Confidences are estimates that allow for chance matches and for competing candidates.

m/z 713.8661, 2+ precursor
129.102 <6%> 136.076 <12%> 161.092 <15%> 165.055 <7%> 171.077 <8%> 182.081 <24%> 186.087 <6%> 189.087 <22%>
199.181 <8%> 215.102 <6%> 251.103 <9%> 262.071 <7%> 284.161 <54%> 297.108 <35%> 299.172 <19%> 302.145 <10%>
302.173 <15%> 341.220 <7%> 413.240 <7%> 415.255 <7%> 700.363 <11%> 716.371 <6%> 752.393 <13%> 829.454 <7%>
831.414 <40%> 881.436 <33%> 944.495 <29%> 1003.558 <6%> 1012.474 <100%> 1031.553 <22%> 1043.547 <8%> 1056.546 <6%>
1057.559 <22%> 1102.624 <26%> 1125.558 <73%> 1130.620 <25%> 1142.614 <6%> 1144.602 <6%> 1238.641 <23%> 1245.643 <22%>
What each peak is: 182.081 = y1+; 297.108 = y2+; 752.393 = y6+; 881.436 = y7+; 1012.474 = y8+; 1125.558 = y9+; 1238.641 = y10+; 189.087 = b2+; 302.173 = b3+; 415.255 = b4+; 1031.553 = b9+; 1130.620 = b10+; 1245.643 = b11+; 171.077 = b2-H2O+; 284.161 = b3-H2O+; 161.092 = a2+; 1003.558 = a9+; 1102.624 = a10+; 215.102 = internal VD; 136.076 = imm Y
Possible sequences:
1. TSLLMERLSVDY | firm, 99%
Monoisotopic mass: 1425.7174 Da
Error: +0.2 ppm
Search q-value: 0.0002
Measured neutral mass: 1425.718 Da

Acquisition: Organism(s): Homo sapiens. Enzyme used for proteolysis: chymotrypsin. Fragment spectra were generated by HCD and measured on Orbitrap Eclipse.